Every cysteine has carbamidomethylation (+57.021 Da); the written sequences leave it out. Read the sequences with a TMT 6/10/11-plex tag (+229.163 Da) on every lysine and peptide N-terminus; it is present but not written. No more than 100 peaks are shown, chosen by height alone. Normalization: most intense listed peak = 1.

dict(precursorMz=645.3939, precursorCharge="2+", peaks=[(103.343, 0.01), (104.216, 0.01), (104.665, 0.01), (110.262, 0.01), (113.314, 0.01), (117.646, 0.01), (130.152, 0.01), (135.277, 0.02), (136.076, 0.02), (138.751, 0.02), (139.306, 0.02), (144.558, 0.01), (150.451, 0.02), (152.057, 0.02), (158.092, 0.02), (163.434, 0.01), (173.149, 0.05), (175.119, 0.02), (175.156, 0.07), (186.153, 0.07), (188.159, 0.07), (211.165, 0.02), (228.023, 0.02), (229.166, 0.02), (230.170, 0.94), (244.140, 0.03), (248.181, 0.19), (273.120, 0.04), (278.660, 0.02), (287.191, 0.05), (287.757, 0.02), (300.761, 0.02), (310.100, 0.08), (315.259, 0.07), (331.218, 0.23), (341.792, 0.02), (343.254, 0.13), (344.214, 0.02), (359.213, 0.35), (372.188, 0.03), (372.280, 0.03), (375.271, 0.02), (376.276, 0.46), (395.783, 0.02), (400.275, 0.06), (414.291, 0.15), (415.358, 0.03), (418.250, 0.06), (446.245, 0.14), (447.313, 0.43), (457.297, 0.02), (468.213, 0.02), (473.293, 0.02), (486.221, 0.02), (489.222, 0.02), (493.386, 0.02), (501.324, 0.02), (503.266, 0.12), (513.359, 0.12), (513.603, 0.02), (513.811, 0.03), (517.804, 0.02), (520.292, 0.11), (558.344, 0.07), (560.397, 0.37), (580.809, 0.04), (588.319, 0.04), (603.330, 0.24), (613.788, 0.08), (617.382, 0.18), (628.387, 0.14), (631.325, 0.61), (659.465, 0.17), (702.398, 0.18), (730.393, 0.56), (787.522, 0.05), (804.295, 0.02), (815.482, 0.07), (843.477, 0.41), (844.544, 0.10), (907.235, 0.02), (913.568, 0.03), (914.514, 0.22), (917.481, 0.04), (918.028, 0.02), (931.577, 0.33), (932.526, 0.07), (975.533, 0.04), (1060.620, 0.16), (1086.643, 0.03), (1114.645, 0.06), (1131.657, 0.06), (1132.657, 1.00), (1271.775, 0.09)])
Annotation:
mz,ion
376.28,y_1 +K
447.31,y_2 +A
560.40,y_3 +L
659.47,y_4 +V
787.52,y_5 +Q
844.54,y_6 +G
931.58,y_7 +S
359.21,b_1 +E
446.25,b_2 +S
503.27,b_3 +G
631.33,b_4 +Q
730.39,b_5 +V
843.48,b_6 +L
914.51,b_7 +A
913.57,y_7-18
331.22,a_1
418.25,a_2
603.33,a_4
702.40,a_5
815.48,a_6
273.12,internal-SGQ
372.19,internal-SGQV
230.17,intact tag
Best candidate: ESGQVLAK (confidence 99%)
Modified residues: only the fixed ones; Molecular formula: C51[13C]8H102N12[15N]2O17; Calculated monoisotopic mass: 1288.7756 Da; Mass error: -1.9 ppm; Share of listed intensity explained: 60%; Protein match: Protein-glutamine gamma-glutamyltransferase K (Tgm1, Q9JLF6); Protein's organism: Mus musculus; Observed mass: 1288.773 Da

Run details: Origin (species): Mus musculus. The sample: strain: C57BL/6J; genotype: wild type. Enzyme used for proteolysis: trypsin. For these measurements the instrument was Orbitrap Fusion Lumos.